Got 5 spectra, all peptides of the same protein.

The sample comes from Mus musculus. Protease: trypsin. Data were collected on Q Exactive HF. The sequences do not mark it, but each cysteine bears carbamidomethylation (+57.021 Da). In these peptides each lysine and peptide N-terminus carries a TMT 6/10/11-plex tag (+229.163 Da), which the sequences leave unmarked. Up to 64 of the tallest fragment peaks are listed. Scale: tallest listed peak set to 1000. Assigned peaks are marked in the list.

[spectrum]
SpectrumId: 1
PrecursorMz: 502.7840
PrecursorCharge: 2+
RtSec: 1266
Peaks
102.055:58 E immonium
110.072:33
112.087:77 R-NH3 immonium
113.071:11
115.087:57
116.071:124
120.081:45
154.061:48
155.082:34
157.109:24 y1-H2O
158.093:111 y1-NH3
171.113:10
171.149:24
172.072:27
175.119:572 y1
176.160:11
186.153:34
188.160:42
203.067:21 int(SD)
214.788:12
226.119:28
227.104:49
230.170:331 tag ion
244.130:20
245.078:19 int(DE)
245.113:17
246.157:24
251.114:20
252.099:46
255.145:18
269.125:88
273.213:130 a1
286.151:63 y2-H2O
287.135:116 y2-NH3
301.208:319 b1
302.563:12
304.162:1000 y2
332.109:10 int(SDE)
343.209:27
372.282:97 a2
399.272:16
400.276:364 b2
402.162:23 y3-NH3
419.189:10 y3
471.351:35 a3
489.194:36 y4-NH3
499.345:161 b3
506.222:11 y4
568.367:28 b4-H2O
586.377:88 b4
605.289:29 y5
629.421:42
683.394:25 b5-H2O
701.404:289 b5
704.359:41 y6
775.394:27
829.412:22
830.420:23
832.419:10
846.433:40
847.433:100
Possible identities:
* AVVSDER (prob. 0.99)

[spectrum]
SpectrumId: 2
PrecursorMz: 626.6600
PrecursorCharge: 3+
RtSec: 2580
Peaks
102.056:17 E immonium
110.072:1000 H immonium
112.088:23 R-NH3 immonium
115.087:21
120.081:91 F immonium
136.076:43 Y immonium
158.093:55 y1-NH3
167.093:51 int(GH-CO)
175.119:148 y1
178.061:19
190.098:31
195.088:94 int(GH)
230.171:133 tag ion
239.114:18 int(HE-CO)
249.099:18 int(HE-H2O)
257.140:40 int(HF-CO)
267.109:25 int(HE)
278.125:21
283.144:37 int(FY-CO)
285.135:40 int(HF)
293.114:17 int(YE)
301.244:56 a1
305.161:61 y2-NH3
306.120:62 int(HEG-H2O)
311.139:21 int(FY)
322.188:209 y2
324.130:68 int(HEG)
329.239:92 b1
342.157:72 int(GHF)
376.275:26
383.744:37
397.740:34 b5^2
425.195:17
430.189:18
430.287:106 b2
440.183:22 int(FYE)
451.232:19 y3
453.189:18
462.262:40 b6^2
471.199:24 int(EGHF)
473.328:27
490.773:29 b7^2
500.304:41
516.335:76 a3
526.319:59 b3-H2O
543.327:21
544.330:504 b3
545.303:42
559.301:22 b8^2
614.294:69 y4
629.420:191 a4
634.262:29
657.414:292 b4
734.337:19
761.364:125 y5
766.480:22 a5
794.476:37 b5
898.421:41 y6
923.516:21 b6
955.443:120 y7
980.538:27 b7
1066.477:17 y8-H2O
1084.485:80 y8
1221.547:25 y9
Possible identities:
* VTNLHEGHFYEFR (prob. 0.99)

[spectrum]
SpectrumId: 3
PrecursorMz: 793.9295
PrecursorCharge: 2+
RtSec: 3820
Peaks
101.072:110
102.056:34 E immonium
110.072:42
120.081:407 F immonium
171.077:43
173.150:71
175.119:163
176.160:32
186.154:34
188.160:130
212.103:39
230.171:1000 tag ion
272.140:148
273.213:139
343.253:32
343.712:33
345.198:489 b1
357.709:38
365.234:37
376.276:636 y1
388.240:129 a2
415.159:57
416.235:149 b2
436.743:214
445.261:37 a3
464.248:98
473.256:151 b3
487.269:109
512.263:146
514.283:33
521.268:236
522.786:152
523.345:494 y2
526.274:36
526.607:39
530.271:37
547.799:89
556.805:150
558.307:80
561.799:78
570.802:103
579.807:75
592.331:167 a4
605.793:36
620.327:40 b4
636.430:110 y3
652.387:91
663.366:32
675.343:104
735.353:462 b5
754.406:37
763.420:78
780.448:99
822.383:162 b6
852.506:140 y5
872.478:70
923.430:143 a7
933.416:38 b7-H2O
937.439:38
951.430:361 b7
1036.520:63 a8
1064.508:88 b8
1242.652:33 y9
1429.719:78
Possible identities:
* DAGFDSEIFK (prob. 0.99)

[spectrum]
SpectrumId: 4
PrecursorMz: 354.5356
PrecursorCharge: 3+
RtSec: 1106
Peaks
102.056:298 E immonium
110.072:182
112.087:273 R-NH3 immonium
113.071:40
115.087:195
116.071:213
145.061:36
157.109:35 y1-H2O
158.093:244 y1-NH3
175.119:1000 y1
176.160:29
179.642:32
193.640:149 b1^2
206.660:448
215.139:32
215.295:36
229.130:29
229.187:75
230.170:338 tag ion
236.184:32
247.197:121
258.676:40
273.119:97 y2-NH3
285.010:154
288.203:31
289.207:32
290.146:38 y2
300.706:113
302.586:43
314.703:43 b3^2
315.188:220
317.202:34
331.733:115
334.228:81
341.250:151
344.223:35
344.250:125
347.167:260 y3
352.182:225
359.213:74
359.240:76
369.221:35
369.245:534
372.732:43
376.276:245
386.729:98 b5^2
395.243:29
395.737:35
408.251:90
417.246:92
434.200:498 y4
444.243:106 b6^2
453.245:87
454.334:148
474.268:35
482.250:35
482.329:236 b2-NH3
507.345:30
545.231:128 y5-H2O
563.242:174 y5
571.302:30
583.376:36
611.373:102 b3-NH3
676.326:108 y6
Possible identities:
* RLESGDR (prob. 0.99)

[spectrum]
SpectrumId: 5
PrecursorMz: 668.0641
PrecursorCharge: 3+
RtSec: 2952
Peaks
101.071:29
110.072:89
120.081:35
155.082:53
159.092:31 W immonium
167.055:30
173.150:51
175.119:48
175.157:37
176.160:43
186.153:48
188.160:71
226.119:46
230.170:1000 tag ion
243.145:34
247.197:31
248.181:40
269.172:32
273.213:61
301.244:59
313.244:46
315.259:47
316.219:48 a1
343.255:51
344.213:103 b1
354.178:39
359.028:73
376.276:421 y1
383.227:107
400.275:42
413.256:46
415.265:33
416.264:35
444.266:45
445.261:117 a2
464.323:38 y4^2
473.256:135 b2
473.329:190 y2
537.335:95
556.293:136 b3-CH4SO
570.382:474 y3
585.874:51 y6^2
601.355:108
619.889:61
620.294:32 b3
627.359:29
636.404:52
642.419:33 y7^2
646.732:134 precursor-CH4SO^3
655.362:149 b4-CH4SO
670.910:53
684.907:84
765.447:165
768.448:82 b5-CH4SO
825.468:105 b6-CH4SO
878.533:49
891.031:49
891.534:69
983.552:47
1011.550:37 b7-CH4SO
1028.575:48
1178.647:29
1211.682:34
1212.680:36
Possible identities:
* NEM(+15.99)VIGWKPPK (prob. 0.99)

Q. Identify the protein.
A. Myomesin-3 (Myom3, A2ABU4).

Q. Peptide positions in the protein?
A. DAGFDSEIFK (254-263), NEMVIGWKPPK (716-726), VTNLHEGHFYEFR (763-775), AVVSDER (1191-1197), RLESGDR (1262-1268).

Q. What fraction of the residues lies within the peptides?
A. Residue count: 48 covered of 1439 total (3%).